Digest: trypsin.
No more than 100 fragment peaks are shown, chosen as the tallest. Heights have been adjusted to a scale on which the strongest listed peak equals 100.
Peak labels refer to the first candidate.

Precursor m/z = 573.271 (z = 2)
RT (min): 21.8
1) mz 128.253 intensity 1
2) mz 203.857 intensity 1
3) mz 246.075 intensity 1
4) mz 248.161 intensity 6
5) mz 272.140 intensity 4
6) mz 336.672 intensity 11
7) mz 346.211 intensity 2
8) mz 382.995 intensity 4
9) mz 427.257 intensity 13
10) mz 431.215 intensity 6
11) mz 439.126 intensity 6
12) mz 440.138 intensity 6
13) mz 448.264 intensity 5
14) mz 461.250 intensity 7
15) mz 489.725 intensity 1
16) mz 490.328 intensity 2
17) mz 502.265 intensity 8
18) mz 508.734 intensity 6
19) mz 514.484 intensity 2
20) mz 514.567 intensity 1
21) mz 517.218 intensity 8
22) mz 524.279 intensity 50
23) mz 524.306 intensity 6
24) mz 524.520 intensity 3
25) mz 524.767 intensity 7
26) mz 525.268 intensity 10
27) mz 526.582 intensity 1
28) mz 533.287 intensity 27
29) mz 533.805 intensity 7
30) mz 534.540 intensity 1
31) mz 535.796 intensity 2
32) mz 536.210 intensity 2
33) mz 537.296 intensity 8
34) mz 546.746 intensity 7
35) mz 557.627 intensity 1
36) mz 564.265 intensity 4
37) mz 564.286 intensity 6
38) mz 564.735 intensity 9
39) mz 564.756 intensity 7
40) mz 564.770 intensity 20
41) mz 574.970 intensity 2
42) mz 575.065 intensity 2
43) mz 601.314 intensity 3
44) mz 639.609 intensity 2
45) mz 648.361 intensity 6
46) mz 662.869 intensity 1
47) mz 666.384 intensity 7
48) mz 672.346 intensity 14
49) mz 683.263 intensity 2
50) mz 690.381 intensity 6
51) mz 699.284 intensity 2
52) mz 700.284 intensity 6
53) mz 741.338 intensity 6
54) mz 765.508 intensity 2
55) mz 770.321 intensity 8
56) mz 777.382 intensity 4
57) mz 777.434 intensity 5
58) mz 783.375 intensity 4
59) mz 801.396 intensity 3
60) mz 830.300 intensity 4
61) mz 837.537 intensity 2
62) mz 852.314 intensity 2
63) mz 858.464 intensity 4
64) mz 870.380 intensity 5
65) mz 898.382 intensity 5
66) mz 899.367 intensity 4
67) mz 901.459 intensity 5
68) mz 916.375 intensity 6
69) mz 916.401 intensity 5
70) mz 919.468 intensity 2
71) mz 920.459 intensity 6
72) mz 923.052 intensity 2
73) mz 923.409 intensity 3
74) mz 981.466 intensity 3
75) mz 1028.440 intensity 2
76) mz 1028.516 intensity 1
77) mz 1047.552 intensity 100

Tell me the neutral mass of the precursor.
By the relation M = (m/z − 1.00728) × 2, M is 1144.527 Da.

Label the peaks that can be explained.
mz,ion
248.16,y2 +TK
272.14,b2 +RD
439.13,b3 +S(ph)
699.28,b5 +FL
770.32,b6 +A
898.38,b7 +Q
690.38,y6-NH3
601.31,b5-H3PO4
672.35,b6-H3PO4
336.67,b6-H3PO4++
901.46,b8-H3PO4
870.38,a7
524.28,prec-H3PO4++
564.27,prec-H2O++
564.76,prec-NH3++

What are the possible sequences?
1. RDS(ph)FLAQTK (prob. 99%)

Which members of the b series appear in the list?
b2, b3, b5, b6 and b7.

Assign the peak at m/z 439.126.
The ion b3 gives the peak at m/z 439.126; it corresponds to the first 3 residues (RDS), charge 1+.

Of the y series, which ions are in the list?
y2.